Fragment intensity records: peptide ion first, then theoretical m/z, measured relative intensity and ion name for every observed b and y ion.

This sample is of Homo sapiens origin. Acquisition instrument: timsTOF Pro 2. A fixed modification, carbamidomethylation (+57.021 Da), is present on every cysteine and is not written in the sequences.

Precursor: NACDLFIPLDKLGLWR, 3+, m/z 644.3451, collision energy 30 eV
pk 461.145 68 = b4
pk 500.801 52 = y8^2
pk 531.304 79 = y4
pk 549.327 98 = y9^2
pk 574.229 53 = b5
pk 605.869 67 = y10^2
pk 644.388 67 = y5
pk 721.297 48 = b6
pk 735.945 52 = y12^2
pk 772.483 49 = y6
pk 793.459 85 = y13^2
pk 873.474 98 = y14^2
pk 887.510 20 = y7
pk 1000.594 90 = y8
pk 1097.647 100 = y9

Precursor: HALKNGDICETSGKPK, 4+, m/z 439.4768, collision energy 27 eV
pk 244.166 98 = y2
pk 311.177 94 = b6^2
pk 322.187 91 = b3
pk 368.690 72 = b7^2
pk 425.233 74 = b8^2
pk 429.282 67 = y4
pk 450.282 84 = b4
pk 453.721 45 = y8^2
pk 516.314 100 = y5
pk 564.325 34 = b5
pk 617.362 32 = y6
pk 621.347 48 = b6
pk 736.374 86 = b7
pk 746.404 46 = y7
pk 849.458 28 = b8
pk 906.435 50 = y8
pk 1009.488 38 = b9

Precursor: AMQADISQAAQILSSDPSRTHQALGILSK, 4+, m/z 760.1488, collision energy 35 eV
pk 331.143 41 = b3
pk 402.181 30 = b4
pk 460.313 34 = y4
pk 517.334 24 = y5
pk 630.292 31 = b6
pk 630.419 70 = y6
pk 701.456 32 = y7
pk 704.407 80 = y13^2
pk 717.324 7 = b7
pk 761.920 41 = y14^2
pk 805.436 49 = y15^2
pk 829.514 48 = y8
pk 848.952 65 = y16^2
pk 905.495 64 = y17^2
pk 916.419 22 = b9
pk 962.037 25 = y18^2
pk 987.456 25 = b10
pk 1026.066 100 = y19^2
pk 1061.584 30 = y20^2
pk 1097.103 28 = y21^2
pk 1115.515 26 = b11
pk 1161.132 51 = y22^2
pk 1204.648 15 = y23^2

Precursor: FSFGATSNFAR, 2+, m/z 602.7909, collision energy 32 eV
pk 393.224 12 = y3
pk 439.198 12 = b4
pk 507.267 23 = y4
pk 510.235 12 = b5
pk 594.299 53 = y5
pk 695.347 75 = y6
pk 766.384 38 = y7
pk 823.406 100 = y8
pk 959.426 5 = b9
pk 970.474 26 = y9
pk 1057.506 11 = y10